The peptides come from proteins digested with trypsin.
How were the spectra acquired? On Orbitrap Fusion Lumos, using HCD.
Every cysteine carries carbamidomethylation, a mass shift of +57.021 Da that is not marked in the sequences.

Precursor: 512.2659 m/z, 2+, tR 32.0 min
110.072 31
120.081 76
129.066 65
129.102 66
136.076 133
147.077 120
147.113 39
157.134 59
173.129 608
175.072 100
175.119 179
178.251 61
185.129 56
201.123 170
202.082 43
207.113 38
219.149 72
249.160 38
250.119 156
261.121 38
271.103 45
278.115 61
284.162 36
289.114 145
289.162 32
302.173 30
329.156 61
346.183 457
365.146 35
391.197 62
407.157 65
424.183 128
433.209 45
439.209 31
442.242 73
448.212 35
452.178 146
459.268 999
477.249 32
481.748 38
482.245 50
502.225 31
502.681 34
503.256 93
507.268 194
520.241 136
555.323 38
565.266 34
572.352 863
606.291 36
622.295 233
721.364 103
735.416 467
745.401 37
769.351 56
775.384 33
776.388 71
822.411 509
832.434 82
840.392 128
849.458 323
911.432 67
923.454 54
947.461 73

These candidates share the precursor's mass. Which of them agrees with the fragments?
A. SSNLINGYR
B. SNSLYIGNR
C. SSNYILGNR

C; SSNYILGNR.

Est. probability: 0.99
Fragment matches:
Y immonium: 136.08
a2: 147.08
b2: 175.07
y1: 175.12
internal-SN: 202.08
internal-NY-CO: 250.12
a3: 261.12
b3-H2O: 271.10
internal-NY: 278.12
b3: 289.11
y2: 289.16
y3-NH3: 329.16
y3: 346.18
internal-SNY: 365.15
internal-NYI: 391.20
a4: 424.18
y4-NH3: 442.24
b4: 452.18
y4: 459.27
parent-H2O++: 503.26
y5-NH3: 555.32
b5: 565.27
y5: 572.35
y6: 735.42
y7-NH3: 832.43
y7: 849.46
Apparently also in the isolation window: LAAYECGLK/2 at m/z 512.76, with y1 147.11, b2 185.13, y4 477.25, y5 606.29, y6 769.35, y7 840.39, y8 911.43